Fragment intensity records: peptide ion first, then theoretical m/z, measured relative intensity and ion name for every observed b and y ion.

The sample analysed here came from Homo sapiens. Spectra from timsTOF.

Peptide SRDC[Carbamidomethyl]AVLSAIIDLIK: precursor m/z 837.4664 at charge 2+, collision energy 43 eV
488.308=95 "y(4)"; 689.304=68 "b(6)"; 802.388=42 "b(7)"; 872.545=62 "y(8)"; 889.420=8 "b(8)"; 960.457=32 "b(9)"; 985.629=41 "y(9)"; 1073.541=100 "b(10)"; 1084.698=32 "y(10)"; 1301.652=39 "b(12)"

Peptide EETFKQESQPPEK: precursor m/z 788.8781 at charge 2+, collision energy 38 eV
360.140=75 "b(3)"; 470.261=61 "y(4)"; 507.209=69 "b(4)"; 598.320=80 "y(5)"; 635.304=88 "b(5)"; 685.352=23 "y(6)"; 814.394=31 "y(7)"; 892.405=100 "b(7)"; 942.453=75 "y(8)"; 1070.548=73 "y(9)"

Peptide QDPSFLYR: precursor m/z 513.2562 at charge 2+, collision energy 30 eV
338.182=55 "y(2)"; 451.266=63 "y(3)"; 685.367=49 "y(5)"; 782.420=100 "y(6)"; 897.446=27 "y(7)"

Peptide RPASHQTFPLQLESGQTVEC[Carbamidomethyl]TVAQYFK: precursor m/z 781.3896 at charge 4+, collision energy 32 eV
412.230=100 "b(4)"; 457.245=66 "y(3)"; 508.747=75 "y(8)++"; 568.304=72 "b(10)++"; 632.333=51 "b(11)++"; 656.340=62 "y(5)"; 688.875=46 "b(12)++"; 737.356=62 "y(12)++"; 753.397=42 "b(13)++"; 755.409=69 "y(6)";
809.383=50 "y(14)++"; 856.456=33 "y(7)"; 889.453=47 "b(16)++"; 925.464=42 "b(8)"; 939.977=50 "b(17)++"; 989.511=67 "b(18)++"; 1016.487=45 "y(8)"; 1145.530=33 "y(9)"; 1184.571=85 "b(21)++"; 1483.721=36 "y(26)++"